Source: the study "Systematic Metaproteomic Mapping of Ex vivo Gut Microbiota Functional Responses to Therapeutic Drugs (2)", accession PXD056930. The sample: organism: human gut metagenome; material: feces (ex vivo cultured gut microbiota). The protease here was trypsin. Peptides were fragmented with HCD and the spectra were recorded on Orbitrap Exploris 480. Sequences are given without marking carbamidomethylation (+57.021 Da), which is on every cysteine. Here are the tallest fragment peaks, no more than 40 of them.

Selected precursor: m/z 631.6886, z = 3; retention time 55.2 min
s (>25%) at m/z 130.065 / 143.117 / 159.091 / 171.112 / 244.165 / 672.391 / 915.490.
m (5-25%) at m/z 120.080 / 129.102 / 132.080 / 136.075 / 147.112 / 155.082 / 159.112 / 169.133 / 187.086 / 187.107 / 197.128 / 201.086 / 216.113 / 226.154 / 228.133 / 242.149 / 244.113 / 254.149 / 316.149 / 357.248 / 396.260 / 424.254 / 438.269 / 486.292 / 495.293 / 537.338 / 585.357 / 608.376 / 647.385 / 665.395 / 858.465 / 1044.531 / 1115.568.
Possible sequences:
1) GLGPVLQIAEGWSVELPK | 0.99
PTMs: none | Calculated mass: 1892.0407 Da | Error: +1.7 ppm | Residues the ladder does not order: G1-L2, P4-V5
Explained peaks: y1-H2O at 129.102; a2 at 143.117; y1 at 147.112; GP internal at 155.082; imm. W at 159.091; SV-CO internal at 159.112; PV-CO internal at 169.133; b2 at 171.112; SV internal at 187.107; PV internal at 197.128; AE internal at 201.086; y2-H2O at 226.154; b3 at 228.133; LQ internal at 242.149; y2 at 244.165; GPV internal at 254.149; SVE internal at 316.149; y3 at 357.248; a5 at 396.260; b5 at 424.254; PVLQ internal at 438.269; y4 at 486.292; b6 at 537.338; y5 at 585.357; b7-H2O at 647.385; b7 at 665.395; y6 at 672.391; y7 at 858.465; y8 at 915.490; y9 at 1044.531; y10 at 1115.568